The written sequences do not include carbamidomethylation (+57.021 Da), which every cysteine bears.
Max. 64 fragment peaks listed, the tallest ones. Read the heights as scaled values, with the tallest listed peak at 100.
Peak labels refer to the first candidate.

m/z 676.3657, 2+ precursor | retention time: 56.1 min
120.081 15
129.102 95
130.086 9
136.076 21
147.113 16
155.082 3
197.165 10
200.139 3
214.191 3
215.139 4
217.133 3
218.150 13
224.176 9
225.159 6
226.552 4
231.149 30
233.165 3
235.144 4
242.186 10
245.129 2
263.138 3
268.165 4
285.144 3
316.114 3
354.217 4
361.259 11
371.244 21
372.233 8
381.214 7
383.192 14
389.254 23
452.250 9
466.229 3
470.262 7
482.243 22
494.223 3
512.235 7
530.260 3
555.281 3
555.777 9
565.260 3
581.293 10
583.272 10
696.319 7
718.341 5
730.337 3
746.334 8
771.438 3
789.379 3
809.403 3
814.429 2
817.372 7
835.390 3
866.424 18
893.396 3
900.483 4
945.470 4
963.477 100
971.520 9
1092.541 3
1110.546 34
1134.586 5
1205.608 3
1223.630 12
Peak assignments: 147.113 is y1, 218.150 is y2, 381.214 is y3, 452.250 is y4, 581.293 is y5, 696.319 is y6, 809.403 is y7, 866.424 is y8, 963.477 is y9, 482.243 is y9²⁺, 1110.546 is y10, 555.777 is y10²⁺, 1223.630 is y11, 242.186 is b2, 389.254 is b3, 771.438 is b7, 900.483 is b8, 971.520 is b9, 1134.586 is b10, 129.102 is y1-H2O, 130.086 is y1-NH3, 200.139 is y2-H2O, 945.470 is y9-H2O, 1092.541 is y10-H2O, 224.176 is b2-H2O, 225.159 is b2-NH3, 371.244 is b3-H2O, 214.191 is a2, 361.259 is a3, 155.082 is internal PG, 217.133 is internal FP-CO, 245.129 is internal FP, 268.165 is internal PGL, 316.114 is internal DEA, 383.192 is internal PGLD, 512.235 is internal PGLDE, 583.272 is internal PGLDEA, 120.081 is F immonium, 136.076 is Y immonium
Proposed sequence: KLFPGLDEAYAK 99%
Modifications: none | Molecular formula: C64H98N14O18 | Backbone bonds with an ion: 11 of 11 | Taxon: Fervidobacterium pennivorans | Observed mass: 1350.717 Da | Residues the ladder does not order: none

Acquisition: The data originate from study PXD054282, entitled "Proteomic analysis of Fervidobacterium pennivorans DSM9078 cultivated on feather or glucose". The sample under study is from Fervidobacterium pennivorans DSM 9078. Sample details: strain: DSM 9078; genome: CP003260. Protein cleavage by trypsin. Acquisition was done on Orbitrap Exploris 480.